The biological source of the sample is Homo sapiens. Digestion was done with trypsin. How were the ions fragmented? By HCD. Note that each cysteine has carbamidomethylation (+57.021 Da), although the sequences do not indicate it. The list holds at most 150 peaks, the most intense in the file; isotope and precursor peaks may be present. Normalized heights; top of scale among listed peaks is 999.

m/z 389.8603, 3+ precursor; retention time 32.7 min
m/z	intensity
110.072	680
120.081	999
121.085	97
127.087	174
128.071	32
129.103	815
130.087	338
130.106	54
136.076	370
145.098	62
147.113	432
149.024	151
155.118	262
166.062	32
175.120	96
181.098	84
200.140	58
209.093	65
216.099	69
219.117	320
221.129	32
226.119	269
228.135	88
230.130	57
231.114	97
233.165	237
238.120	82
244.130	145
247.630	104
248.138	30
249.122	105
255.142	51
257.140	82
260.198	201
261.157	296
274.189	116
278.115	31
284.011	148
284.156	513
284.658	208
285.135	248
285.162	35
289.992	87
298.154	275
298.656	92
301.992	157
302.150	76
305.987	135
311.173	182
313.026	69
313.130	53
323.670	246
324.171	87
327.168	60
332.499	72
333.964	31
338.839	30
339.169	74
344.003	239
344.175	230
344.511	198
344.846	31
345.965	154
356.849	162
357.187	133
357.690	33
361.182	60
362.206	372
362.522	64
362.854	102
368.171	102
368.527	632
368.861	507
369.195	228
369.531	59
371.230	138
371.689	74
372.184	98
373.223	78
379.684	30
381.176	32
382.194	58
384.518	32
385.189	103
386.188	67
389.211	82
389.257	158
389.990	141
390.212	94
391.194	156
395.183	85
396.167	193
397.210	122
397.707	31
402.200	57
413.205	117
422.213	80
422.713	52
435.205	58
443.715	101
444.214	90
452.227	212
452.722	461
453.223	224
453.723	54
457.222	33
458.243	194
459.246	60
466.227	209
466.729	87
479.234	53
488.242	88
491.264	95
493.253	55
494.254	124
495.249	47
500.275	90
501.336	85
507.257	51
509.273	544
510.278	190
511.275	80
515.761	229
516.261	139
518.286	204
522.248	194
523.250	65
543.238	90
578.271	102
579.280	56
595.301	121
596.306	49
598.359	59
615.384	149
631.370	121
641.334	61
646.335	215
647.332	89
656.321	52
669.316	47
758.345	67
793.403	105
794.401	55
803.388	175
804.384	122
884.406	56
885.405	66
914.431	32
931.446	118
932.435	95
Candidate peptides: {"M(ox)VQFHFTNK": "very strong"}
Monoisotopic mass: 1166.5543 Da; Protein: Mediator of RNA polymerase II transcription subunit 25 (MED25, Q71SY5); Residues: 470-478; Taxon: Homo sapiens; Neutral mass: 1166.559 Da
Fragment annotation: 120.081 (F immonium); 129.103 (y1-H2O+); 110.072 (H immonium); 368.527 (precursor-CH4SO+++); 509.273 (y4+); 368.861 (precursor-CH4SO+++ iso1); 452.722 (y7-NH3++); 147.113 (y1+); 362.206 (y3+); 130.087 (y1-NH3+); 219.117 (a2+); 261.157 (y2+); 323.670 (y5++); 369.195 (precursor-CH4SO+++ iso2); 453.223 (y7-NH3++ iso1); 646.335 (y5+); 452.227 (y7-H2O++); 522.248 (b4+); 458.243 (b4-CH4SO+); 510.278 (y4+ iso1); 311.173 (b3-CH4SO+); 244.130 (y2-NH3+); 397.210 (y6++); 595.301 (b5-CH4SO+); 793.403 (y6+); 368.171 (internal HFT-H2O); 121.085 (F immonium iso1); 491.264 (y4-H2O+); 324.171 (y5++ iso1); 395.183 (b6-NH3++); 386.188 (internal HFT); 523.250 (b4+ iso1); 459.246 (b4-CH4SO+ iso1); 369.531 (precursor-CH4SO+++ iso3); 794.401 (y6+ iso1); 130.106 (y1-H2O+ iso1); 453.723 (y7-NH3++ iso2); 255.142 (y4++); 596.306 (b5-CH4SO+ iso1)